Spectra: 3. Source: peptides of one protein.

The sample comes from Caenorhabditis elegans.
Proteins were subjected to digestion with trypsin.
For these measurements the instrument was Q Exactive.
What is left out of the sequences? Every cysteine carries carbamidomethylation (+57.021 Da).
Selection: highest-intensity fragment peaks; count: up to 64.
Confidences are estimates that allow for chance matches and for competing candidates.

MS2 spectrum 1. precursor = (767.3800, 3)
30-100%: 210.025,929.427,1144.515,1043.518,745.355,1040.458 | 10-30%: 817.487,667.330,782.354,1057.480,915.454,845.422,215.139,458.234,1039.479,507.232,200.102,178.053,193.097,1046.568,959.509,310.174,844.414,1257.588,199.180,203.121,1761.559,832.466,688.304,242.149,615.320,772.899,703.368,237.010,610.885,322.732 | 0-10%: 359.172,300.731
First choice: KEVMQEVAQLSQFDDELYK
P(correct): 99%
Fragment assignments:
- 929.427: y7
- 1144.515: y9
- 1043.518: b9
- 745.355: b6
- 1040.458: y8-NH3
- 667.330: y5
- 782.354: y6
- 1057.480: y8
- 915.454: b8
- 458.234: b8²⁺
- 1039.479: y8-H2O
- 200.102: internal AQ
- 310.174: y2
- 844.414: b7
- 1257.588: y10
- 242.149: internal QL
- 359.172: internal VMQ

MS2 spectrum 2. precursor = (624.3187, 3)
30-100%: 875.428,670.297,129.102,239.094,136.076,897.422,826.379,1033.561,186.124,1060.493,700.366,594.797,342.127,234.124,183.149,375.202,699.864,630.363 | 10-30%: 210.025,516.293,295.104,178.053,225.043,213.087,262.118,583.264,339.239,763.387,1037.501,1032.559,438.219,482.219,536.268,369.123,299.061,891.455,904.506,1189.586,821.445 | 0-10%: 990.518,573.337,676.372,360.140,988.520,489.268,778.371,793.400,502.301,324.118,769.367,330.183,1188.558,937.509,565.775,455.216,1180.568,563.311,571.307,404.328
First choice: ETELPIKYAGVSTCFR
P(correct): 99%
Fragment assignments:
- 670.297: y5
- 136.076: imm. Y
- 897.422: y8
- 826.379: y7
- 1060.493: y9
- 700.366: y12²⁺ iso1
- 594.797: y10²⁺
- 342.127: b3-H2O
- 699.864: y12²⁺
- 630.363: internal PIKYAG
- 213.087: b2-H2O
- 583.264: y4
- 339.239: internal PIK
- 482.219: y3
- 573.337: internal PIKYA
- 360.140: b3
- 502.301: internal PIKY
- 769.367: y6
- 455.216: b4-H2O

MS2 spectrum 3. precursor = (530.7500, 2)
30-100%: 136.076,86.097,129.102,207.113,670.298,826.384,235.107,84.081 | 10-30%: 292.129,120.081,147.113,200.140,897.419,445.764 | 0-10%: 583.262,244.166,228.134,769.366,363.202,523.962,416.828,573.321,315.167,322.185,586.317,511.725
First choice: YAGVSTCFR
P(correct): 99%
Fragment assignments:
- 136.076: imm. Y
- 207.113: a2
- 670.298: y5
- 826.384: y7
- 235.107: b2
- 292.129: b3
- 120.081: imm. F
- 897.419: y8
- 583.262: y4
- 228.134: internal AGV
- 769.366: y6
- 315.167: internal AGVS
- 322.185: y2

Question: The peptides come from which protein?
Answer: Probable serine--tRNA ligase, cytoplasmic (sars-1, Q18678).

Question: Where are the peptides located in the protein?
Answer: KEVMQEVAQLSQFDDELYK (231-249), ETELPIKYAGVSTCFR (287-302), YAGVSTCFR (294-302).

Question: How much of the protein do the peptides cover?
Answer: 7%, that is 35 of 487 residues.